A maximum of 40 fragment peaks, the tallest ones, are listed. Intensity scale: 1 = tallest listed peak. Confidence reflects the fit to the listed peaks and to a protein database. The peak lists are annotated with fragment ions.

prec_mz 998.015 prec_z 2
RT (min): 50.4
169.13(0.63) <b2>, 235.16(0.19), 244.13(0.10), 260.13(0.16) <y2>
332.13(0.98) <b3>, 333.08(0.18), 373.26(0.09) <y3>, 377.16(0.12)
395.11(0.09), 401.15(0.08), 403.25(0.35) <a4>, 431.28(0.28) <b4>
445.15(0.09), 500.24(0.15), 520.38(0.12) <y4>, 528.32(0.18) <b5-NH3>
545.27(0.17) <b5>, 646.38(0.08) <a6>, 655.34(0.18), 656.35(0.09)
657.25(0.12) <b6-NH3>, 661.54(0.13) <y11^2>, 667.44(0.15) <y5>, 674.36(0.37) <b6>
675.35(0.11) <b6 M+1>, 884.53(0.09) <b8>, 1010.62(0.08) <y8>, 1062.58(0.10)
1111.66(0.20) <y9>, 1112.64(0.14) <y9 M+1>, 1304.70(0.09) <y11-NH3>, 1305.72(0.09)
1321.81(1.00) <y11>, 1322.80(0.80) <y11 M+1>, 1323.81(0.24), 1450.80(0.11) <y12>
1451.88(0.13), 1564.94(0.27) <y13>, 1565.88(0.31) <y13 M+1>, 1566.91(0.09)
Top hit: PAYVNEPITNNDFFIIK (prob. 99%)
Monoisotopic mass: 1994.0149 Da

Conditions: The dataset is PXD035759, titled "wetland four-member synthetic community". Experimental condition: organism: Ruminiclostridium cellulolyticum + Desulfovibrio vulgaris + Methanospirillum hungatei + Methanosaeta concilii; strain: H10 + Hildenborough + JF-1 + GP6; material: cells (quad-culture cell pellet); medium: modified VM medium with 10 g/L cellulose. The digest was prepared with trypsin. Precursors were fragmented using HCD; instrument: LTQ Orbitrap Elite. Fragment tolerance: 0.5 m/z.